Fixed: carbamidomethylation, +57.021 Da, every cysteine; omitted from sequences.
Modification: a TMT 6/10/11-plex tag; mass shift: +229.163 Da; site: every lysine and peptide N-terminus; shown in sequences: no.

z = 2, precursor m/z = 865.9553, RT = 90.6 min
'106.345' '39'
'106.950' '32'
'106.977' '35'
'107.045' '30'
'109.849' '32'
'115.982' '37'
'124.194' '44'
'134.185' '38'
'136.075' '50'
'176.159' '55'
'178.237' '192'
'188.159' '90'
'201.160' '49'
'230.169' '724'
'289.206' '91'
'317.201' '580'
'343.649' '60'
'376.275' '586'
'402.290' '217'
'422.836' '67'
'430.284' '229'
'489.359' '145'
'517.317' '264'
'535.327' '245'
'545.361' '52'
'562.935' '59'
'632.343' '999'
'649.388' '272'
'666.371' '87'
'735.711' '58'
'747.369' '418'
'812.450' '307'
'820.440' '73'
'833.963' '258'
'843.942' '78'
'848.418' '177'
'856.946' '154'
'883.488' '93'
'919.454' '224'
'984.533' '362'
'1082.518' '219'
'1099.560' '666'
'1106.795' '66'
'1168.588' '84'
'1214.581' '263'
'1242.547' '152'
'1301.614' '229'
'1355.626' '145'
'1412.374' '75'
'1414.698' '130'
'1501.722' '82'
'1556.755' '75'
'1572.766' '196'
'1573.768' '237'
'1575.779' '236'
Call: SISN(+0.98)DTAYCIK (0.99)
Modifications: deamidation on N4
Formula: C69[13C]8H125N15[15N]2O25S
Organism: Felis catus
Order taken from the database: none
Fragment annotation: 632.343 -> b4, 230.169 -> cleaved tag, 1099.560 -> y7, 376.275 -> y1, 317.201 -> b1, 747.369 -> b5, 984.533 -> y6, 812.450 -> y4, 649.388 -> y3, 517.317 -> b3, 1214.581 -> y8, 430.284 -> b2, 1301.614 -> y9, 919.454 -> b7, 1082.518 -> b8, 402.290 -> a2, 848.418 -> b6, 856.946 -> precursor-H2O^2, 1242.547 -> b9, 489.359 -> y2, 1355.626 -> b10, 1414.698 -> y10, 883.488 -> y5, 289.206 -> a1, 136.075 -> imm Y

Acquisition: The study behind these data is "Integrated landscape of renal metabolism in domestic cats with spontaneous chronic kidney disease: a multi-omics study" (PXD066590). The sample material stems from Felis catus. Sample details: material: kidney cortex. Proteolytic enzyme: trypsin. Measured on Orbitrap Fusion Lumos.